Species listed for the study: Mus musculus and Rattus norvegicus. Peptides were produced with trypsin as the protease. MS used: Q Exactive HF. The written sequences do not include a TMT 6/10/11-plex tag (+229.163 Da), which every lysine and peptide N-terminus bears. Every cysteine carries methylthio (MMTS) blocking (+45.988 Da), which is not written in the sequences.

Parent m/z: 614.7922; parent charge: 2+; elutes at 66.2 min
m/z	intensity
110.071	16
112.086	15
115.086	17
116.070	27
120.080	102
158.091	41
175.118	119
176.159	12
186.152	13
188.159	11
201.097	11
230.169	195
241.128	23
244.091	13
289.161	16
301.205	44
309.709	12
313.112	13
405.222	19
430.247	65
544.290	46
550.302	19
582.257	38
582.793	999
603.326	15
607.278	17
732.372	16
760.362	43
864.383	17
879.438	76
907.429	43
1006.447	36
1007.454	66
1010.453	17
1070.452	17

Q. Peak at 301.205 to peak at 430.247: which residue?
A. Peak-to-peak difference 129.042; matches glutamate (E), residue mass 129.043.

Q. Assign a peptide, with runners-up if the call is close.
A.
#1 AENSEFM[Oxidation]R [very strong]

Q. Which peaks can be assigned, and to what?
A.
| m/z | ion |
|---|---|
| 582.79 | p-CH4SO^2+ |
| 230.17 | intact tag |
| 175.12 | y1 |
| 120.08 | F immonium |
| 879.44 | a6 |
| 430.25 | b2 |
| 544.29 | b3 |
| 301.21 | b1 |
| 760.36 | b5 |
| 907.43 | b6 |
| 158.09 | y1-NH3 |
| 405.22 | y3-CH4SO |
| 864.38 | y7-CH4SO |
| 732.37 | a5 |
| 112.09 | R-NH3 immonium |

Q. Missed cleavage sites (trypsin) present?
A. Zero.